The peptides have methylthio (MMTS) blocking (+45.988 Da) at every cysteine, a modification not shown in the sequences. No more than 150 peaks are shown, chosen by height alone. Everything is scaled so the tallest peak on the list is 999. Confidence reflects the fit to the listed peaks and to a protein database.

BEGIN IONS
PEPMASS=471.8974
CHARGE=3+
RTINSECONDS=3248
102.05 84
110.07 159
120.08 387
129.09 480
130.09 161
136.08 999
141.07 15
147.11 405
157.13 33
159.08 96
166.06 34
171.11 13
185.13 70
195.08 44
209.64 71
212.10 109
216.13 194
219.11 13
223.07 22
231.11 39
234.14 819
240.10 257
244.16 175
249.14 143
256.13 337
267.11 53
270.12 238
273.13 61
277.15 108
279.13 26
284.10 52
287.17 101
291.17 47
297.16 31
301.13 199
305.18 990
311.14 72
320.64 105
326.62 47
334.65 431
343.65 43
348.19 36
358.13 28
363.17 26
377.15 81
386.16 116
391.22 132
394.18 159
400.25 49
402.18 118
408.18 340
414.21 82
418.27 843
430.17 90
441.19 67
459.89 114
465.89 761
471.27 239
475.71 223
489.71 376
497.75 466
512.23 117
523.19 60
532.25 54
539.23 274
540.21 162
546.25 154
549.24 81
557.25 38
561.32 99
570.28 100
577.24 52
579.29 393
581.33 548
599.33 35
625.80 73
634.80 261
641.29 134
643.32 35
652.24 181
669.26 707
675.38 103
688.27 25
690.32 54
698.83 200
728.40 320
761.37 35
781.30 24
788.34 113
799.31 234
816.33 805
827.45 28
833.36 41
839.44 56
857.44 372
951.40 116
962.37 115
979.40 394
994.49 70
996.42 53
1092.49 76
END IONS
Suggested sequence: QQYHEFYLASK 99%
Chemical formula: C66H92N16O19; Precursor error: -1.5 ppm; Bonds covered: 10 of 10; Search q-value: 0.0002; Stretches of unproven order: none
Fragment assignments: y1+ at 147.11, y2+ at 234.14, y3+ at 305.18, y4+ at 418.27, y4++ at 209.64, y5+ at 581.33, y5++ at 291.17, y6+ at 728.40, y7+ at 857.44, y8+ at 994.49, y8++ at 497.75, y9++ at 579.29, y10++ at 643.32, b4+ at 557.25, b4++ at 279.13, b5++ at 343.65, b6+ at 833.36, b7+ at 996.42, y1-NH3+ at 130.09, y2-H2O+ at 216.13, y3-H2O+ at 287.17, y4-H2O+ at 400.25, y7-H2O+ at 839.44, y9-H2O++ at 570.28, y10-NH3++ at 634.80, b2-NH3+ at 240.10, b3-H2O+ at 402.18, b4-H2O+ at 539.23, b4-NH3+ at 540.21, b4-H2O++ at 270.12, b5-NH3+ at 669.26, b5-H2O++ at 334.65, b6-NH3+ at 816.33, b6-H2O++ at 408.18, b7-NH3+ at 979.40, b7-H2O++ at 489.71, b8-NH3+ at 1092.49, b8-H2O++ at 546.25, precursor-H2O+++ at 465.89, internal-LA-CO at 157.13, internal-LA at 185.13, internal-HE at 267.11, internal-YH-CO at 273.13, internal-YH at 301.13, internal-FY at 311.14, internal-YLA at 348.19, internal-YHE at 430.17, internal-YHEF at 577.24, immonium H at 110.07, immonium F at 120.08, immonium Y at 136.08

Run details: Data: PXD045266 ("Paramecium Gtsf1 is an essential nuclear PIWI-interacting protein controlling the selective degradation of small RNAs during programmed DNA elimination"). Taxonomy: Paramecium triaurelia. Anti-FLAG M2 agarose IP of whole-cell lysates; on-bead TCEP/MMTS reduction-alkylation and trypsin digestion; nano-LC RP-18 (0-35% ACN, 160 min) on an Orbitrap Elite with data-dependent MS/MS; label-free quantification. The sample: strain: 51; material: whole cells; time: about 1.5 h before onset of autogamy; extract: anti-FLAG immunoprecipitation. Proteolysis: trypsin. Spectra from LTQ Orbitrap Elite.